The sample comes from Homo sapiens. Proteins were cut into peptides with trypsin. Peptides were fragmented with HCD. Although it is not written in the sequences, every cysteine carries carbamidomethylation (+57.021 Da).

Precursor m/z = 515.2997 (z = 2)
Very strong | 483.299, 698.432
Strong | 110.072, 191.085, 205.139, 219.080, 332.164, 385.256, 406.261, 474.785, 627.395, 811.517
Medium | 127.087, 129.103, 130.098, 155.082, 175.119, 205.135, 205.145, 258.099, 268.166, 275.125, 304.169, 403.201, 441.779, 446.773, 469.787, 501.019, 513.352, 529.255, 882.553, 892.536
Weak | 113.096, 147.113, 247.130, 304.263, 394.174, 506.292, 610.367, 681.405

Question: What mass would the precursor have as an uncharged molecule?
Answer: The value is 1028.585 Da, the product of (m/z − 1.00728) and 2.

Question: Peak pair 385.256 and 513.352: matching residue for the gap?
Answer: The gap equals 128.096 and corresponds to lysine (K), which has a residue mass of 128.095.

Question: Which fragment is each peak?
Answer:
precursor-CH4SO 2+: 483.299
y6: 698.432
y7: 811.517
b2: 219.080
y3: 385.256
y5: 627.395
a2: 191.085
b3: 332.164
y7 2+: 406.261
y1: 175.119
y4: 513.352
y8: 882.553
b3-CH4SO: 268.166
b2-CH4SO: 155.082
y8 2+: 441.779
b4: 403.201
a3: 304.169
precursor-H2O 2+: 506.292
y6-NH3: 681.405
y5-NH3: 610.367

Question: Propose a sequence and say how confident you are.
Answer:
#1 M(+15.99)ALANKPLR | 0.99